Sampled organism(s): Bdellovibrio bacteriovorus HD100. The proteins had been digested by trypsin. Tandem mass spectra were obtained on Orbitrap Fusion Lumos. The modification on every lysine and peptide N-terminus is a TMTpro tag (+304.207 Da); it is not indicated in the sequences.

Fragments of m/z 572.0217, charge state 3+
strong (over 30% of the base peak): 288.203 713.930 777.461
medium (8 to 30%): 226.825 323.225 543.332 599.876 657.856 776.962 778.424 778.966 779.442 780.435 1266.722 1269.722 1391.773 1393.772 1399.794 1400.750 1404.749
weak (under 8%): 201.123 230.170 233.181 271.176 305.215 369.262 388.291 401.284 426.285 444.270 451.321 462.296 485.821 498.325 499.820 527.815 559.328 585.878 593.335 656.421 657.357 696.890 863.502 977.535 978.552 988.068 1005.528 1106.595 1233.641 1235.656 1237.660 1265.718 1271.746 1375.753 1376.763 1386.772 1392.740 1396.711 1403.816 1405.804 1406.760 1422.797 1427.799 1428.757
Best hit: KNFSILDLR [0.99]
Modified residues: only the fixed ones
Molecular formula: C66[13C]14H134N16[15N]4O20
Monoisotopic mass: 1713.0434 Da
Precursor error: -0.1 ppm
Intensity explained: 37%
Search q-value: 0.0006
Source protein: Aspartate carbamoyltransferase (pyrB, Q6MPJ8)
Residues: 5-13
Measured neutral mass: 1713.043 Da
Residues the ladder does not order: L8-R9
Fragment matches:
288.203 y2
863.502 y7
977.535 y8
369.262 b1++
426.285 b2++
499.820 b3++
543.332 b4++
599.876 b5++
656.421 b6++
713.930 b7++
271.176 y2-NH3
305.215 whole tag